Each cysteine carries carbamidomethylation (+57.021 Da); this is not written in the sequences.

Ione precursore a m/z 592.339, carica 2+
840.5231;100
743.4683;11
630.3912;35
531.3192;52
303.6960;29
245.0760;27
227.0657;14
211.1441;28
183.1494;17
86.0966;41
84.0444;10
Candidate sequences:
* EDVPLVGIVSR (confidence 0.99)
Modifications: none | Formula: C52H90N14O17 | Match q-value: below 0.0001 | Protein's organism: Streptococcus mutans | Neutral mass: 1182.663 Da | Residues the ladder does not order: E1-D2, G7-R11
Annotation:
| m/z | ion |
|---|---|
| 531.3192 | y(5) |
| 630.3912 | y(6) |
| 743.4683 | y(7) |
| 840.5231 | y(8) |
| 245.0760 | b(2) |
| 227.0657 | b(2)-18 |
| 183.1494 | PL-28 internal |
| 211.1441 | PL internal |
| 84.0444 | immonium E-18 |
| 86.0966 | immonium L/I |

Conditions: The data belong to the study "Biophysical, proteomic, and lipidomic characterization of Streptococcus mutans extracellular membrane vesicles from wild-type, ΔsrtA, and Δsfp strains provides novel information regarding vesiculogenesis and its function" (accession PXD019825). Sample source (organism): Streptococcus mutans serotype C. Sample details: material: cytoplasmic membrane; medium: Terleckyj defined medium; genotype: sfp deletion. The protease used was trypsin. Source instrument: Q Exactive HF.